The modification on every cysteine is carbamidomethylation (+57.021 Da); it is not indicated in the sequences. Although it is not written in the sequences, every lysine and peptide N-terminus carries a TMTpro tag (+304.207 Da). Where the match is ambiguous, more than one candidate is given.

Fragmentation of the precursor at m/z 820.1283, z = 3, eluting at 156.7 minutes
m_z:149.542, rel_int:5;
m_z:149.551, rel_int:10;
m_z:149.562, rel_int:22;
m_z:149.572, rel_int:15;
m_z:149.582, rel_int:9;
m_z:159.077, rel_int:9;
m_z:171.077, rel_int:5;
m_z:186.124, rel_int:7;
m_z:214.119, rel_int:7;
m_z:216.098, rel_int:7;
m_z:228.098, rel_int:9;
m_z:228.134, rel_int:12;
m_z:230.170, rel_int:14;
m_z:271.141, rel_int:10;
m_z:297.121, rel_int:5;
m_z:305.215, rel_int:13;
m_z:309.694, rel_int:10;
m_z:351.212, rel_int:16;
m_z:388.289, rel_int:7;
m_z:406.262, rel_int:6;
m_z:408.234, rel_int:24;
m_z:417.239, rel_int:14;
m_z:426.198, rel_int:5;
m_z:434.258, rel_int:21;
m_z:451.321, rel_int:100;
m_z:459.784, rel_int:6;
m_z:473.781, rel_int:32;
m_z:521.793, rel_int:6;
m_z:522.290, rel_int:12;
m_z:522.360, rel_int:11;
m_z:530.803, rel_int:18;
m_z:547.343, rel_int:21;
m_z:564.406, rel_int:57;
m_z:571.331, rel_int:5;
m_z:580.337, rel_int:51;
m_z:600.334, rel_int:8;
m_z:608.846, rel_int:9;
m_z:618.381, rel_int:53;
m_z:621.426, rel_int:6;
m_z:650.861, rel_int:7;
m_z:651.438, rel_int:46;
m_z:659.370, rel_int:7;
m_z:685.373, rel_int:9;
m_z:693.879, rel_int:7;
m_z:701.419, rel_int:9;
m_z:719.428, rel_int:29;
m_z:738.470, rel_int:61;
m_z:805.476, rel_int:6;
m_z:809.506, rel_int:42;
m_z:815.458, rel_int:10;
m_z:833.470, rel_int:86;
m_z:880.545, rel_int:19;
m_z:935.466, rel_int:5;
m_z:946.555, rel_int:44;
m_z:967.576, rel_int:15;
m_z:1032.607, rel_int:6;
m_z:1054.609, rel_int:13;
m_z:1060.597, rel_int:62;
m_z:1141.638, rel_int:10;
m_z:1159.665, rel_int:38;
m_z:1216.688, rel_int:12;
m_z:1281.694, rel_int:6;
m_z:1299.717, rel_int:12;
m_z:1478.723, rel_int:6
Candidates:
1) ELATNLNVGTSSSAASSLK | very strong, 99%
Modified residues: only the fixed ones
Formula: C92[13C]14H182N24[15N]4O37
Monoisotopic mass: 2457.3572 Da
Neutral mass: 2457.363 Da
What each peak is: {"451.321": "y1", "833.470": "b5", "1060.597": "b7", "738.470": "y4", "564.406": "y2", "618.381": "b3", "651.438": "y3", "946.555": "b6", "809.506": "y5", "1159.665": "b8", "719.428": "b4", "547.343": "b2", "434.258": "b1", "880.545": "y6", "967.576": "y7", "305.215": "cleaved tag", "1054.609": "y8", "228.134": "internal-NL", "1216.688": "b9", "1299.717": "y11", "815.458": "b5-H2O", "1141.638": "y9", "271.141": "internal-NVG", "701.419": "b4-H2O", "159.077": "internal-GT", "186.124": "internal-NV-CO", "214.119": "internal-NV", "216.098": "internal-TN", "805.476": "a5", "406.262": "a1", "1032.607": "a7", "1281.694": "y11-H2O"}

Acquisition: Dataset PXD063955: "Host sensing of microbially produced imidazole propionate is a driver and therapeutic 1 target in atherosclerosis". Sample species: Mus musculus. The proteins underwent trypsin digestion. Note that the data were acquired on Orbitrap Fusion with HCD fragmentation.